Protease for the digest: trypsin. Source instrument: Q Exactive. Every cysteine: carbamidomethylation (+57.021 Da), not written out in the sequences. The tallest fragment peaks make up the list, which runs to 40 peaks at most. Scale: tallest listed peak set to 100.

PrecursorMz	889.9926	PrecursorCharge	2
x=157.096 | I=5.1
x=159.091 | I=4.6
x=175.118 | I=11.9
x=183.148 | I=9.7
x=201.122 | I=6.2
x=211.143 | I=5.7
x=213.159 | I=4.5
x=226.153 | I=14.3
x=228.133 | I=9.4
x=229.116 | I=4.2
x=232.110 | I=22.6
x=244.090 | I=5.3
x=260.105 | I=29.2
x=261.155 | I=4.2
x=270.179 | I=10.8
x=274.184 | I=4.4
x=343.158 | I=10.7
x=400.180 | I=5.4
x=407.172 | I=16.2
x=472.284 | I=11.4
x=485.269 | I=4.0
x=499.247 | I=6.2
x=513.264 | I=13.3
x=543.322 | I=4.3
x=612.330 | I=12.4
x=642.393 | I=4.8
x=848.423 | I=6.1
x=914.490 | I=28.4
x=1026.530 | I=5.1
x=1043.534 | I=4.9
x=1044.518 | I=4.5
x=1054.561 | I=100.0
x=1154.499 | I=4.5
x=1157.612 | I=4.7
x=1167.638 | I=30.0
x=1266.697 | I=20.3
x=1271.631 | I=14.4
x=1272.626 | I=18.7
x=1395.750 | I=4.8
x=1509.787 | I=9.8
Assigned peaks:
y(1): 175.118
y(4): 472.284
y(5): 543.322
y(6): 642.393
y(9): 1054.561
y(10): 1167.638
y(11): 1266.697
y(14): 1509.787
b(2): 157.096
b(3): 270.179
b(6): 513.264
b(7): 612.330
a(6): 485.269
internal IP-CO: 183.148
internal SI: 201.122
internal IP: 211.143
internal VI: 213.159
internal GAV: 228.133
internal ID: 229.116
internal DGA: 244.090
internal DGAV: 343.158
imm(W): 159.091
Candidate sequences:
- GVIDGAVIPWEVAPSIR (99%)
Modified residues: none | Elemental formula: C82H131N21O23 | Calculated mass: 1777.9727 Da | Mass error: -1.1 ppm | Cleavages seen: 9 of 16 | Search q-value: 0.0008 | Residues the ladder does not order: G1-V2, D4-A6, P9-E11, P14-I16